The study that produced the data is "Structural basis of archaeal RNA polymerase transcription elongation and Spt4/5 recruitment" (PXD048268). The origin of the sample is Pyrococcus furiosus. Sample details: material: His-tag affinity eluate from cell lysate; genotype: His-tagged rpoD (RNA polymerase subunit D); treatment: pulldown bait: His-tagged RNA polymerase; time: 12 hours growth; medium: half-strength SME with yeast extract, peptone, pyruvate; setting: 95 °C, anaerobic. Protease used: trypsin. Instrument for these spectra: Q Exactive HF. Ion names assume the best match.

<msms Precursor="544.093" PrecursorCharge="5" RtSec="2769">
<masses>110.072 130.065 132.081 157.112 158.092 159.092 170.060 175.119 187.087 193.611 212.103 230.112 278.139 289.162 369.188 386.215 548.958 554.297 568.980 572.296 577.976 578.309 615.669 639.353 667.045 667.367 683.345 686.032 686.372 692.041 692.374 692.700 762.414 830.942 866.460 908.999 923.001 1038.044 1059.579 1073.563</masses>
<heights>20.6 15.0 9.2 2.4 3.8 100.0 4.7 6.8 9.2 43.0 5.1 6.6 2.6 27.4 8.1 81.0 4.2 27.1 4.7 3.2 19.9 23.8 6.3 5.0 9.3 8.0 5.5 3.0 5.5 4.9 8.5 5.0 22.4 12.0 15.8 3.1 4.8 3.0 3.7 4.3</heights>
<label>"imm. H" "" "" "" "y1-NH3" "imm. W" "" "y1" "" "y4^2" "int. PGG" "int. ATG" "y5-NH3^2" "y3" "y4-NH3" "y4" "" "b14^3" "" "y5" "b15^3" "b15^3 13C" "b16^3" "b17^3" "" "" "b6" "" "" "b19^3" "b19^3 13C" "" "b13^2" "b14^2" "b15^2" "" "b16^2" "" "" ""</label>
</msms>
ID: NSIRPDVLTERIEHALATGAWPGGR (confidence 90%)
Modified residues: none
Calculated mass: 2715.4205 Da
Matched intensity: 83%
Bonds covered: 11 of 24
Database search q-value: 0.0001
Organism: Pyrococcus furiosus
Order not shown by the fragments: N1-D6, V7-E13, T18-G19